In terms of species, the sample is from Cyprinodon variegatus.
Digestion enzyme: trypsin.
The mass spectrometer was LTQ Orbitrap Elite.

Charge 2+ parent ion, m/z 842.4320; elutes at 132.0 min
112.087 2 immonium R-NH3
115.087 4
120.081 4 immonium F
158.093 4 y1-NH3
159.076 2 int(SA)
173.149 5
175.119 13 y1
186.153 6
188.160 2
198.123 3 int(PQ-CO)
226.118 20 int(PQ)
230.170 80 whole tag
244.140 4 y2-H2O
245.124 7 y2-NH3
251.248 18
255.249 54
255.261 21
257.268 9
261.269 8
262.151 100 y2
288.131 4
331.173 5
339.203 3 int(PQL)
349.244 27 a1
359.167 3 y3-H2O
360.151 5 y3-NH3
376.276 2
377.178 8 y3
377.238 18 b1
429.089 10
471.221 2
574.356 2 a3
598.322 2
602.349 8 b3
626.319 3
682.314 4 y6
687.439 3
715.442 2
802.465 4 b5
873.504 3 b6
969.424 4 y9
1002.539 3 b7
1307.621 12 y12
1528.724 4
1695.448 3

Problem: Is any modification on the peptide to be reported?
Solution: Yes, the peptide bears a TMT 6/10/11-plex tag on the N-terminus and deamidation on N11.

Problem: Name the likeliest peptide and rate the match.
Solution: [+229.1629]-FPQLSAESFAN[+0.9840]SR - 0.99

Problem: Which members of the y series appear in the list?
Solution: y1, y2, y3, y6, y9 and y12.

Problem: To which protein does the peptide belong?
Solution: Fatty acid synthase (A0A3Q2DYF7), residues 1573 to 1585; the same sequence is also encoded elsewhere (other genes: 1).

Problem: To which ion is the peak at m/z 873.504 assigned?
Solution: Ion b6 is the peak at m/z 873.504: the first 6 residues (FPQLSA), charge 1+.

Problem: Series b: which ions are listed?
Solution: b1, b3, b5, b6 and b7.